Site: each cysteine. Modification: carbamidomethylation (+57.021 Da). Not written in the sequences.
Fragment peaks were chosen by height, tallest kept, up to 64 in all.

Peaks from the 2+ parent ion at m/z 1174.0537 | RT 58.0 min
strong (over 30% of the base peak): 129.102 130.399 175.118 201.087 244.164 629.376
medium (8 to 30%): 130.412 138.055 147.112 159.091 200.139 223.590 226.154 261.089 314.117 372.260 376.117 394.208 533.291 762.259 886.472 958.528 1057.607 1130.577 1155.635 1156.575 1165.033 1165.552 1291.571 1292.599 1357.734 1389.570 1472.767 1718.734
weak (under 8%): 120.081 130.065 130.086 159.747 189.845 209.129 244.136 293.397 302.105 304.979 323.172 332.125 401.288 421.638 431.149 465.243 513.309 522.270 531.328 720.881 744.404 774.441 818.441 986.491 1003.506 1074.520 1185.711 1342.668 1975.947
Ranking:
1. EAMEDGEIDGN[+0.9840]KVTLDWAKPK (0.95)
Mods: deamidation on N11
Elemental formula: C101H159N25O37S
Error: -5.2 ppm
Explained intensity: 62%
Cleavages seen: 14 of 20
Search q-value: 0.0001
Protein: Nucleolin (Ncl, P09405)
Neutral mass: 2346.093 Da
Order taken from the database: E1-A2, E4-D5, G6-E7, G10-N11, T14-L15, W17-A18
What each peak is: [(129.102, "y1-H2O"), (130.086, "y1-NH3"), (147.112, "y1"), (159.091, "immonium W"), (200.139, "internal AK"), (201.087, "b2"), (226.154, "y2-H2O"), (244.164, "y2"), (261.089, "internal ME"), (314.117, "b3-H2O"), (332.125, "b3"), (372.260, "y3"), (376.117, "internal MED"), (629.376, "y5"), (744.404, "y6"), (762.259, "b7"), (886.472, "y16²⁺"), (958.528, "y8"), (1057.607, "y9"), (1165.033, "p-H2O²⁺"), (1165.552, "p-NH3²⁺"), (1185.711, "y10"), (1357.734, "y12"), (1389.570, "b13"), (1472.767, "y13"), (1718.734, "b16")]

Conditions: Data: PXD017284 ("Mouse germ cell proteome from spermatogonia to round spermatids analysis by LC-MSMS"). The sample is from Mus musculus. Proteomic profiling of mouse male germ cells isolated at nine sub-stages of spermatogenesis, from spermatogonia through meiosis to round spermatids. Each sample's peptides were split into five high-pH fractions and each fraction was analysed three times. Proteins were subjected to digestion with trypsin. Instrument and fragmentation method: Q Exactive HF, HCD.